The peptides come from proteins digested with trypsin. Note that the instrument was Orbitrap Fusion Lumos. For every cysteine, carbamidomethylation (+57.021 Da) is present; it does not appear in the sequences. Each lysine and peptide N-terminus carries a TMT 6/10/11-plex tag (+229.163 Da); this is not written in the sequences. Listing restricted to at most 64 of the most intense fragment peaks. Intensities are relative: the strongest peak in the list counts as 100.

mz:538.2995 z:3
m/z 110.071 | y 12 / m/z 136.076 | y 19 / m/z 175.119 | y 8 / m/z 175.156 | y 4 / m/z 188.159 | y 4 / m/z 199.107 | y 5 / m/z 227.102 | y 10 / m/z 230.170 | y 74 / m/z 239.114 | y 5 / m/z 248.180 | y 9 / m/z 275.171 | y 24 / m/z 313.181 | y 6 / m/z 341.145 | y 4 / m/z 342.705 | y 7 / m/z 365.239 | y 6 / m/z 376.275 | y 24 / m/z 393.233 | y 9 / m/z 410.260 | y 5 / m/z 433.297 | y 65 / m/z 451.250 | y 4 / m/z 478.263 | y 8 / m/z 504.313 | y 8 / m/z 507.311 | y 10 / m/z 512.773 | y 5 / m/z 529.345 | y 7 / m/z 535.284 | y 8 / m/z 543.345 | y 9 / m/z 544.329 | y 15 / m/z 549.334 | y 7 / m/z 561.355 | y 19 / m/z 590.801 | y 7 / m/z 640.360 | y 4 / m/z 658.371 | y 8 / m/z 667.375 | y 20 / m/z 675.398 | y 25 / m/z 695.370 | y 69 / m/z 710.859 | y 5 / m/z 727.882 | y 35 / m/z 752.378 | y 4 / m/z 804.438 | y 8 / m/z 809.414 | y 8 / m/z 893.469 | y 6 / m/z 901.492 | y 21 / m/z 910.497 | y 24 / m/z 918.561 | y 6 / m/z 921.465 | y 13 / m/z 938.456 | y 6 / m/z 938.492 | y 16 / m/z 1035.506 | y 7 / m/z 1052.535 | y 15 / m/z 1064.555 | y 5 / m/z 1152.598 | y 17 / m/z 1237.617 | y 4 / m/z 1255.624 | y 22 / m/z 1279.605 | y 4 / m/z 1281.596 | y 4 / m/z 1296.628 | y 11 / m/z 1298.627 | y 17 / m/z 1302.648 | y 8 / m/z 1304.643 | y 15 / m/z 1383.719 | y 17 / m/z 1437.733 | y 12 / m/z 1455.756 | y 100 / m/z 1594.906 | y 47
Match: none found